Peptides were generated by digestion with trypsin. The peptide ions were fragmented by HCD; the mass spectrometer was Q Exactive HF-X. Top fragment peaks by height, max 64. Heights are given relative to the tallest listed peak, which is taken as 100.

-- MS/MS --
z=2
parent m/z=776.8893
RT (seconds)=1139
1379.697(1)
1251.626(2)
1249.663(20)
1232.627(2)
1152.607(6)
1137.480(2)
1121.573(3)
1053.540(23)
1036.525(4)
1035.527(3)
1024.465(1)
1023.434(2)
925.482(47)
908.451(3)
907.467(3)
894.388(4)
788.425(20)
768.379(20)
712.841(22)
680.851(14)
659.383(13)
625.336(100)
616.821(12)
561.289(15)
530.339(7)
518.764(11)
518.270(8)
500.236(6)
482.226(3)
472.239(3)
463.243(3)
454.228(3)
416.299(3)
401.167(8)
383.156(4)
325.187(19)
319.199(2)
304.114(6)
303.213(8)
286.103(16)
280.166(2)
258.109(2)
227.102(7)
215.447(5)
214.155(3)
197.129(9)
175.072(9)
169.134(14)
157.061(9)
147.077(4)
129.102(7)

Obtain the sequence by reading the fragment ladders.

Precursor m/z = 776.8893, charge = 2+, neutral mass = 1551.764 Da.

y series, C-terminal residue first, counted from water plus a proton (19.018):
y2 303.213: +284.195 = possibly K + R (order not shown)
y3 416.299: +113.086 = L/I
y4 530.339: +114.040 = N
y5 659.383: +129.044 = E
y6 788.425: +129.042 = E
y7 925.482: +137.057 = H
y8 1053.540: +128.058 = Q
y9 1152.607: +99.067 = V
y10 1249.663: +97.056 = P
Gap between the last y ion and the whole peptide (MH+): 303.11 = a gap (residues unknown)

The b-ion series, read from the N-terminus, with a start of 1.007 (one proton):
b2 175.072: +174.065 = possibly A + C, or S + S (order not shown)
b3 304.114: +129.042 = E
b4 401.167: +97.053 = P
b5 500.236: +99.069 = V
b ion 894.388: +394.152 = a gap (residues unknown)
b ion 1023.434: +129.046 = E
b ion 1137.480: +114.046 = N
From the last b ion to the whole peptide (MH+ - H2O): 397.28 = a gap (residues unknown)

These steps get as far as [174.065 Da]EPVQHEENL[284.195 Da], leaving the gaps open. L = Leu or Ile.

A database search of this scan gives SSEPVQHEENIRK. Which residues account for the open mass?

174.065 Da is SS, whose residues add up to 174.064.
284.195 Da is RK, whose residues add up to 284.196.
Its calculated mass is 1551.764 Da, and the precursor gives 1551.764.

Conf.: 99%
Matched peaks:
y2	303.213
y3	416.299
y4	530.339
y5	659.383
y6	788.425
y7	925.482
y7++	463.243
y8	1053.540
y9	1152.607
y10	1249.663
y10++	625.336
b2	175.072
b3	304.114
b4	401.167
b5	500.236
b8	894.388
b9	1023.434
b10	1137.480
y1-H2O	129.102
y7-H2O	907.467
y7-NH3	908.451
y8-H2O	1035.527
y8-NH3	1036.525
y8-H2O++	518.270
y8-NH3++	518.764
y10-NH3	1232.627
y10-NH3++	616.821
y11-H2O++	680.851
b2-H2O	157.061
b3-H2O	286.103
b4-H2O	383.156
b5-H2O	482.226
a2	147.077
a5	472.239
p-NH3++	768.379
int(PV-CO)	169.134
int(PV)	197.129
int(EP)	227.102
int(PVQ)	325.187
int(EPVQ)	454.228